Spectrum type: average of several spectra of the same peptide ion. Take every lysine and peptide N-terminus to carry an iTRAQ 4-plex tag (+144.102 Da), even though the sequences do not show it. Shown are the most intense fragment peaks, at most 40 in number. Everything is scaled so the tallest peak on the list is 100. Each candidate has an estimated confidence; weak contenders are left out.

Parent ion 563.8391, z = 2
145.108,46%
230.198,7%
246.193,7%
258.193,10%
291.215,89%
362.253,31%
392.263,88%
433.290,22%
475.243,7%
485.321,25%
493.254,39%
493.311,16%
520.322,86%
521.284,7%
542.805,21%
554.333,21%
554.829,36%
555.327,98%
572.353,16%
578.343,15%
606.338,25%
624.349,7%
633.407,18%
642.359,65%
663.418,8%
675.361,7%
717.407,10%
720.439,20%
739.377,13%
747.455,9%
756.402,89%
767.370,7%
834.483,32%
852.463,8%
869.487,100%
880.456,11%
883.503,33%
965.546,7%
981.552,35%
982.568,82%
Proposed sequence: IINSYTK (prob. 99%)
Mods: only the fixed ones; Formula: C46[13C]6H87N11[15N]2O14; Monoisotopic mass: 1125.6637 Da; Bonds covered: 6 of 6
Peak annotations: y1 (291.215), y2 (392.263), y3 (555.327), y4 (642.359), y5 (756.402), y6 (869.487), b1 (258.193), b3 (485.321), b4 (572.353), y4-H2O (624.349), y5-NH3 (739.377), y6-NH3 (852.463), b5-H2O (717.407), a1 (230.198), intact tag (145.108)

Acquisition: Sample: Plasmodium falciparum. Fragmentation was carried out by HCD.